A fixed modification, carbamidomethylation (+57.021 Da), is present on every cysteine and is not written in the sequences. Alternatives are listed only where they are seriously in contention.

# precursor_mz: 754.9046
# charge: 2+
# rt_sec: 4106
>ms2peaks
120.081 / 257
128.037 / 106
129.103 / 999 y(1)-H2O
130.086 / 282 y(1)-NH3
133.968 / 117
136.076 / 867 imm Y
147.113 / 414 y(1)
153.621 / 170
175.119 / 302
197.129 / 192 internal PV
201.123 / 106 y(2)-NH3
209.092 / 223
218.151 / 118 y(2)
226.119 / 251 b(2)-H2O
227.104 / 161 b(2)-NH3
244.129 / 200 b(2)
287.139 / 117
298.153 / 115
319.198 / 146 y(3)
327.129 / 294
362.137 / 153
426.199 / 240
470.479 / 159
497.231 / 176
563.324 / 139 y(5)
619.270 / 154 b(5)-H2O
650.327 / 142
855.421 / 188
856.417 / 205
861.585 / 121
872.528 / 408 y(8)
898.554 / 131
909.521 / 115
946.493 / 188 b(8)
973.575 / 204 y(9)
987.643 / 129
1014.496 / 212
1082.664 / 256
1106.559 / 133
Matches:
1) KDYETPVIMLTAK | 0.99
Formula: C68H113N15O21S
Monoisotopic mass: 1507.7956 Da
Bond coverage: 7 of 12
Residues whose order the peaks leave open: K1-D2, Y3-E4, P6-I8, M9-L10

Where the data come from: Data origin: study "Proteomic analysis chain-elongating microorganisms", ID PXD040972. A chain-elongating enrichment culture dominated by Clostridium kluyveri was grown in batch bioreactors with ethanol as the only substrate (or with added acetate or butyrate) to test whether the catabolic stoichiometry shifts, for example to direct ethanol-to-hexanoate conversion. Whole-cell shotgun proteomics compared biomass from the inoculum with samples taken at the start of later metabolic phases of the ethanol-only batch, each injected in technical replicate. Protease for the digest: trypsin. Instrument and fragmentation method: Q Exactive, HCD.